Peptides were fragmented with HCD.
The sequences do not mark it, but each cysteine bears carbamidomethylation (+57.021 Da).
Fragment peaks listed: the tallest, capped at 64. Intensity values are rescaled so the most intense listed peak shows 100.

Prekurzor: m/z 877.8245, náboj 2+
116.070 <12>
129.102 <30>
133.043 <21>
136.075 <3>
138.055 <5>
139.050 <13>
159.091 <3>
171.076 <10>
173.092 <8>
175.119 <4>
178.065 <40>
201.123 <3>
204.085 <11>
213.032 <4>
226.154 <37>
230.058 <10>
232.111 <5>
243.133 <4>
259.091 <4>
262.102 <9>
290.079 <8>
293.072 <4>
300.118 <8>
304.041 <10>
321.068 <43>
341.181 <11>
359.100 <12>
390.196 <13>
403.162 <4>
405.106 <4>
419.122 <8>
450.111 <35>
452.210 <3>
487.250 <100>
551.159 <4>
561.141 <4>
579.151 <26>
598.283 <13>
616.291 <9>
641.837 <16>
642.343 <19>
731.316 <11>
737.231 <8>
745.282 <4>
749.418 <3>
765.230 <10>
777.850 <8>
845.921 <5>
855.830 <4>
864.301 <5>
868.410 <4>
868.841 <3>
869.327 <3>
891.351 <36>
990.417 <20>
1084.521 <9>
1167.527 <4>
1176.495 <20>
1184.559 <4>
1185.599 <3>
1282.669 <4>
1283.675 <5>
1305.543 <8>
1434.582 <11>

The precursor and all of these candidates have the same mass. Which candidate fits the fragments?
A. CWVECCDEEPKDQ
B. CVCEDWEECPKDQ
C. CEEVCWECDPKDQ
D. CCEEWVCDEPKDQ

Choice D, CCEEWVCDEPKDQ. Tally of matched b and y ions: 4 for A, 3 for B, 7 for C and 15 for D.

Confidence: almost certain
Identified fragments: a1 at 133.043; imm(W) at 159.091; internal-PK at 226.154; internal-EE at 259.091; y2 at 262.102; internal-CE at 290.079; a2 at 293.072; b2 at 321.068; internal-PKD at 341.181; y3 at 390.196; internal-CDE at 405.106; internal-CEE at 419.122; b3 at 450.111; y4 at 487.250; a4 at 551.159; b4-H2O at 561.141; b4 at 579.151; y5-H2O at 598.283; y5 at 616.291; y6 at 731.316; a5 at 737.231; b5 at 765.230; b6 at 864.301; y7 at 891.351; y8 at 990.417; y9 at 1176.495; y10 at 1305.543; y11 at 1434.582